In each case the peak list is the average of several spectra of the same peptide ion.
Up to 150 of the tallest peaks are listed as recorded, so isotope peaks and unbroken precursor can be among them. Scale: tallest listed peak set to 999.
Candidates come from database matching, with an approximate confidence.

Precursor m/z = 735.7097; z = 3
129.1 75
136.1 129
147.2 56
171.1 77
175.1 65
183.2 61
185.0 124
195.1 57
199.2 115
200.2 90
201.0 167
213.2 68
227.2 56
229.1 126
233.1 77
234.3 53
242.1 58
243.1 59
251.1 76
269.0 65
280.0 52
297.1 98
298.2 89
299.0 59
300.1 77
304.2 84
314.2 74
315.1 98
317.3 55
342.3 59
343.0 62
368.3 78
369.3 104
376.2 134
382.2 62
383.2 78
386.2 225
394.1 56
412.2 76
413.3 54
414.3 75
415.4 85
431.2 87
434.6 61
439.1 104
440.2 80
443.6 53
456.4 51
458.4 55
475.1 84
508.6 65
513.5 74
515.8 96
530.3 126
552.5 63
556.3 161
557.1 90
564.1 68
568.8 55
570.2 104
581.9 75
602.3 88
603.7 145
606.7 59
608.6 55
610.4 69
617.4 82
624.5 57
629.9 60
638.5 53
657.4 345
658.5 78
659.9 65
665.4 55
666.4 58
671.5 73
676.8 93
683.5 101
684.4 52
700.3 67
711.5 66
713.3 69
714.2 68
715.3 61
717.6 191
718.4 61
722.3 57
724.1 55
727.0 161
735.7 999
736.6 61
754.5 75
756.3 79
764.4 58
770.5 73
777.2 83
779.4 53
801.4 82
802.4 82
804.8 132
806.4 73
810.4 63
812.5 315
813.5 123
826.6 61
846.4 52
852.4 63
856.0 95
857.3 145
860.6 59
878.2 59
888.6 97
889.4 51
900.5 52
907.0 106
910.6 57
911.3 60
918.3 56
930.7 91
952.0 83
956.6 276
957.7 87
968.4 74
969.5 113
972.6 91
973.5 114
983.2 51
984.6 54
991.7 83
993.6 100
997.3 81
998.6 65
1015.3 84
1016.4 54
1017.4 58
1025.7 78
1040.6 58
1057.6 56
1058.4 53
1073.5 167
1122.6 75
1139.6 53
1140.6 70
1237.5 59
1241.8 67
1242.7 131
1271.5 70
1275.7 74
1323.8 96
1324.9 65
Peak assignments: {"175.1": "y1", "556.3": "y5", "657.4": "y6", "770.5": "y7", "857.3": "y8", "1073.5": "y10", "201.0": "b2", "315.1": "b3", "570.2": "b6", "969.5": "b10", "617.4": "b12(2+)", "297.1": "b3-H2O", "386.2": "y3 or b4", "136.1": "Imm-Y", "658.5": "y6 13C"}
Top candidate: EANAALIAQSYTDSLTGLPNR (prob. 99%)
Mods: none; Explained intensity: 15%; Source protein: Diguanylate cyclase DgcP (dgcP, P76245); Residues: 165-185; Residues whose order the peaks leave open: E1-A2, A4-L6, I7-S10, G17-N20

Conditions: Source species: Escherichia coli. How were the ions fragmented? By HCD. Fragment m/z values are accurate only to about 0.5.